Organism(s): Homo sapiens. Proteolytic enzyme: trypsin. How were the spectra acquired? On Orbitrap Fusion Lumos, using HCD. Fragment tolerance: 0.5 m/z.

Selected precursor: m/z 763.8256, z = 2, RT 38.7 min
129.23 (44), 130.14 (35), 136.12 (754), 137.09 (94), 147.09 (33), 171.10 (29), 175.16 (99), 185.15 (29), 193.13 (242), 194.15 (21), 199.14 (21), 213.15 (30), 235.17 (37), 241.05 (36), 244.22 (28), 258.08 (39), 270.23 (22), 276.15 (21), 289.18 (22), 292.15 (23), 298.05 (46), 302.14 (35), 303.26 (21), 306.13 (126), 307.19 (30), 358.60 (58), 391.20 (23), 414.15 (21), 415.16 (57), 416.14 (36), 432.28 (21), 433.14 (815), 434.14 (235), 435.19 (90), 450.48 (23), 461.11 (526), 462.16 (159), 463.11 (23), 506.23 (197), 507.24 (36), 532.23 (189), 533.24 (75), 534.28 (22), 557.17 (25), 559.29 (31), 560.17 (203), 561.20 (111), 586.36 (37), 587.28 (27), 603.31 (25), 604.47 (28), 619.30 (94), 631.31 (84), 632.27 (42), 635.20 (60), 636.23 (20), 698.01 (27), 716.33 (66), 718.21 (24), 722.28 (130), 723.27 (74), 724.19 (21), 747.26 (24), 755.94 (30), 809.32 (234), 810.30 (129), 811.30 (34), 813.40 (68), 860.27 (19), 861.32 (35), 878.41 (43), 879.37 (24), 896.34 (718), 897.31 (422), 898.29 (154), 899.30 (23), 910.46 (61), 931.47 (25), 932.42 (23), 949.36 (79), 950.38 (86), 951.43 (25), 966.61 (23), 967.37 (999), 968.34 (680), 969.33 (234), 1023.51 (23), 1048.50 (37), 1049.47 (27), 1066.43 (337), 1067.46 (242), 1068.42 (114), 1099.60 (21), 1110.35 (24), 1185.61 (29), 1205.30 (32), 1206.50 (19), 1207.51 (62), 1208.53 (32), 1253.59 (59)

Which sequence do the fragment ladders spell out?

Precursor m/z = 763.8256, charge = 2+, neutral mass = 1525.637 Da.

y ions in order from the C-terminus, measured from water plus a proton (19.018):
y1 175.16: +156.14 = R
y2 306.13: +130.97 = M
y3 435.19: +129.06 = E
y4 506.23: +71.04 = A
y5 635.20: +128.97 = E
y6 722.28: +87.08 = S
y7 809.32: +87.04 = S
y8 896.34: +87.02 = S
y9 967.37: +71.03 = A
y10 1066.43: +99.06 = V
From the final y ion to the full peptide (MH+): 460.21 = a gap of unknown composition

b-ion series, N-terminus onward, starting at 1.007 (a proton):
b 241.05: +240.04 = a gap of unknown composition
b 298.05: +57.00 = G
b 461.11: +163.06 = Y
b 560.17: +99.06 = V
b 631.31: +71.14 = A
b 718.21: +86.90 = S

Result: [240.04 Da]GYVASSSEAEMR, incomplete where a mass is shown.

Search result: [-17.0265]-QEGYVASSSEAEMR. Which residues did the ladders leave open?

240.04 = [-17.0265]-QE (calculated 240.075)
Calculated mass 1525.635 Da; observed 1525.637 Da.

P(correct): 99%
Interpreted peaks:
175.16 → y1 +R
306.13 → y2 +M
435.19 → y3 +E
506.23 → y4 +A
635.20 → y5 +E
722.28 → y6 +S
809.32 → y7 +S
896.34 → y8 +S
967.37 → y9 +A
1066.43 → y10 +V
241.05 → b2 +[-17.0265]-QE
298.05 → b3 +G
461.11 → b4 +Y
560.17 → b5 +V
631.31 → b6 +A
718.21 → b7 +S
289.18 → y2-17
878.41 → y8-18
949.36 → y9-18
950.38 → y9-17
1048.50 → y10-18
213.15 → a2
433.14 → a4
532.23 → a5
603.31 → a6
136.12 → immonium Y
462.16 → b4 13C
507.24 → y4 13C
632.27 → b6 13C
636.23 → y5 13C
723.27 → y6 13C
810.30 → y7 13C
897.31 → y8 13C
951.43 → y9-17 13C
968.34 → y9 13C
1067.46 → y10 13C